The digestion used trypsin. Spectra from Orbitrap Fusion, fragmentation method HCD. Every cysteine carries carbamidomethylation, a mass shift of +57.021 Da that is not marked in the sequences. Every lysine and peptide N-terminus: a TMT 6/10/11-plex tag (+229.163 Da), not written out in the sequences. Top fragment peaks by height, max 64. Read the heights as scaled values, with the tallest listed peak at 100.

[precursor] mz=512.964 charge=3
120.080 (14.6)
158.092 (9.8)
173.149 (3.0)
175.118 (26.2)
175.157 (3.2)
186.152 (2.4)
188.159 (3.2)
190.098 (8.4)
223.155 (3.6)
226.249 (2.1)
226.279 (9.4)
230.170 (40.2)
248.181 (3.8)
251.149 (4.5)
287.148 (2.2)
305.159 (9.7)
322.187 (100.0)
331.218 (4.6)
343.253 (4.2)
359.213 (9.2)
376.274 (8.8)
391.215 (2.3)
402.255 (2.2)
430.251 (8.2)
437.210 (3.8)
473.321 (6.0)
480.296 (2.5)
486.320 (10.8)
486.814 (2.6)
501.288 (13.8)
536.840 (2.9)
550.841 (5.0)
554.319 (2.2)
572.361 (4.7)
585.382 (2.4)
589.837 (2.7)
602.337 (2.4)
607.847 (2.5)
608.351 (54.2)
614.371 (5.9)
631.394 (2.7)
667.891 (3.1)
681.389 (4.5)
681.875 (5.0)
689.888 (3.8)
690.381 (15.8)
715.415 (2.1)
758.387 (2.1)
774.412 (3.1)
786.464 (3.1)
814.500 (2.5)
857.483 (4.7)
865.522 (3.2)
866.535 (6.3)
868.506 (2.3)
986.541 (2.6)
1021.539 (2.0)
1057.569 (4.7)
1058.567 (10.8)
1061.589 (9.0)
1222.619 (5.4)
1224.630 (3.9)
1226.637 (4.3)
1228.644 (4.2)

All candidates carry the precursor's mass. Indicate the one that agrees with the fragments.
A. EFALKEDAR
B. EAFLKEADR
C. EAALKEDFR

Choice C, EAALKEDFR.

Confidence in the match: 0.99
Fragment assignments: 175.118 = y1+, 322.187 = y2+, 437.210 = y3+, 554.319 = y7++, 589.837 = y8++, 359.213 = b1+, 430.251 = b2+, 501.288 = b3+, 614.371 = b4+, 486.320 = b5++, 550.841 = b6++, 608.351 = b7++, 681.875 = b8++, 158.092 = y1-NH3+, 305.159 = y2-NH3+, 331.218 = a1+, 402.255 = a2+, 602.337 = internal KED, 715.415 = internal LKED, 120.080 = imm. F, 230.170 = whole tag